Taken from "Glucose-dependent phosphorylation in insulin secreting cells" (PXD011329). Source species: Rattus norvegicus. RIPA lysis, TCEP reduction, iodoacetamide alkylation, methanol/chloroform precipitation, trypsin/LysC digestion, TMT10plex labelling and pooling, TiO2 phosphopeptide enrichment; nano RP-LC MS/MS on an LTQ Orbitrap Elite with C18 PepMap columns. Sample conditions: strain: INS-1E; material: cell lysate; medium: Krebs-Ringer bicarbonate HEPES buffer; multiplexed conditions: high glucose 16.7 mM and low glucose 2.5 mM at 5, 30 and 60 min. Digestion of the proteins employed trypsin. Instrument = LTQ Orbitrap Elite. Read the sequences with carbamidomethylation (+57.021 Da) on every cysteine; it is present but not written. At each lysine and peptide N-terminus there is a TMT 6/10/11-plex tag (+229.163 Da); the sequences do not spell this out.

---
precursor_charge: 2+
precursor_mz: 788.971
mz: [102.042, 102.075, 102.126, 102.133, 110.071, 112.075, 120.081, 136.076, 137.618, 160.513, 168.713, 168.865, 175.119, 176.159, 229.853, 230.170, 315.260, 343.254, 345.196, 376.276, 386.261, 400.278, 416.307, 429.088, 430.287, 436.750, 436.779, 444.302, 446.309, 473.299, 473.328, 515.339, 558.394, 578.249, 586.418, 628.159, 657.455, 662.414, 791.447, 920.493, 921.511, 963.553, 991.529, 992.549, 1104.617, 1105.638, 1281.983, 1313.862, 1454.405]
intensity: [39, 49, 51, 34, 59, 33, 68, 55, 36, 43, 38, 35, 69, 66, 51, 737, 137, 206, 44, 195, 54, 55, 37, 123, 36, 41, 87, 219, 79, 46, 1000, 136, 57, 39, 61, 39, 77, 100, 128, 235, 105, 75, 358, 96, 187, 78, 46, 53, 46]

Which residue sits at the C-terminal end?
Lysine (K)

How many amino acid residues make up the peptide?
10 residues long.

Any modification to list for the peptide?
No, there is none to report.

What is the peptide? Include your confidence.
LTAFEEAIPK
Assignment confidence: confident

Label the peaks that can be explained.
y2 at 473.328, tag ion at 230.170, b7 at 991.529, b6 at 920.493, b2 at 444.302, b1 at 343.254, y1 at 376.276, b8 at 1104.617, a1 at 315.260, b3 at 515.339, b5 at 791.447, b4 at 662.414, y4 at 657.455, immonium F at 120.081, y3 at 586.418, a2 at 416.307

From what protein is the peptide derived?
Aspartyl aminopeptidase (Dnpep, A6JW17), residues 335 to 344.